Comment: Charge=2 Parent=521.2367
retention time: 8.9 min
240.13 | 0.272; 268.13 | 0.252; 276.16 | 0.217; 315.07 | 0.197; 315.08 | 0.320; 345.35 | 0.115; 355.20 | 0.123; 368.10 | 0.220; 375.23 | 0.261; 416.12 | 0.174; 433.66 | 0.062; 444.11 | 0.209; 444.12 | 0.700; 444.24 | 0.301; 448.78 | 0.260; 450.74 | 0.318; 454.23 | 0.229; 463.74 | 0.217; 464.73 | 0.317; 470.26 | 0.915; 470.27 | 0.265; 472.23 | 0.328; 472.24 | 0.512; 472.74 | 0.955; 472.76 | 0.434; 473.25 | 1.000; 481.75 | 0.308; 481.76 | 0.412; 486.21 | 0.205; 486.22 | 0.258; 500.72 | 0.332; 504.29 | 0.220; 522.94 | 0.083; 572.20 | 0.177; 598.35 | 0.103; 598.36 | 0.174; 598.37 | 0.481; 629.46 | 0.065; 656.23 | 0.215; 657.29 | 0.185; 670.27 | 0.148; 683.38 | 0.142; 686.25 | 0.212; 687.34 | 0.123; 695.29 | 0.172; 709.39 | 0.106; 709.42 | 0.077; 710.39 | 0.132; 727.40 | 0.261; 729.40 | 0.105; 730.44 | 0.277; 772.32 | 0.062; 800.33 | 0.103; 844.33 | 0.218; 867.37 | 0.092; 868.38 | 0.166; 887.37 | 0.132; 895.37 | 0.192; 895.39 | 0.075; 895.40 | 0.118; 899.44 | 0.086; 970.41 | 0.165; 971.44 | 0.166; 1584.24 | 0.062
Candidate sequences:
1) AY(ph)EKPPEK	confident
Modifications: phosphorylation on Y2
Formula: C44H69N10O17P
Calculated monoisotopic mass: 1040.4580 Da
Share of listed intensity explained: 25%
Protein match: Interleukin enhancer-binding factor 2 (ILF2, Q12905)
Position in protein: 357-364
Taxon: Homo sapiens
Measured neutral mass: 1040.459 Da
Interpreted peaks:
240.13 | 0.272 <?>; 268.13 | 0.252 <?>; 276.16 | 0.217 <y_2>; 315.07 | 0.197 <b_2>; 315.08 | 0.320 <?>; 345.35 | 0.115 <?>; 355.20 | 0.123 <y_3-H2O>; 368.10 | 0.220 <?>; 375.23 | 0.261 <?>; 416.12 | 0.174 <a_3>; 433.66 | 0.062 <?>; 444.11 | 0.209 <?>; 444.12 | 0.700 <b_3>; 444.24 | 0.301 <?>; 448.78 | 0.260 <?>; 450.74 | 0.318 <?>; 454.23 | 0.229 <?>; 463.74 | 0.217 <?>; 464.73 | 0.317 <?>; 470.26 | 0.915 <y_4>; 470.27 | 0.265 <?>; 472.23 | 0.328 <?>; 472.24 | 0.512 <precursor-H3PO4 2+>; 472.74 | 0.955 <?>; 472.76 | 0.434 <?>; 473.25 | 1.000 <?>; 481.75 | 0.308 <?>; 481.76 | 0.412 <?>; 486.21 | 0.205 <?>; 486.22 | 0.258 <?>; 500.72 | 0.332 <?>; 504.29 | 0.220 <?>; 522.94 | 0.083 <?>; 572.20 | 0.177 <b_4>; 598.35 | 0.103 <?>; 598.36 | 0.174 <y_5>; 598.37 | 0.481 <?>; 629.46 | 0.065 <?>; 656.23 | 0.215 <?>; 657.29 | 0.185 <?>; 670.27 | 0.148 <?>; 683.38 | 0.142 <?>; 686.25 | 0.212 <?>; 687.34 | 0.123 <?>; 695.29 | 0.172 <?>; 709.39 | 0.106 <y_6-H2O>; 709.42 | 0.077 <?>; 710.39 | 0.132 <?>; 727.40 | 0.261 <y_6>; 729.40 | 0.105 <?>; 730.44 | 0.277 <?>; 772.32 | 0.062 <?>; 800.33 | 0.103 <?>; 844.33 | 0.218 <?>; 867.37 | 0.092 <a_7>; 868.38 | 0.166 <?>; 887.37 | 0.132 <?>; 895.37 | 0.192 <b_7>; 895.39 | 0.075 <?>; 895.40 | 0.118 <?>; 899.44 | 0.086 <?>; 970.41 | 0.165 <y_7>; 971.44 | 0.166 <?>; 1584.24 | 0.062 <?>

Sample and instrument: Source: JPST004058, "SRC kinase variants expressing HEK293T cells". The biological material was derived from Homo sapiens. Experimental condition: strain: HEK293T; material: cell lysate; extract: TiO2 phosphopeptide enrichment. Peptides were generated by digestion with trypsin.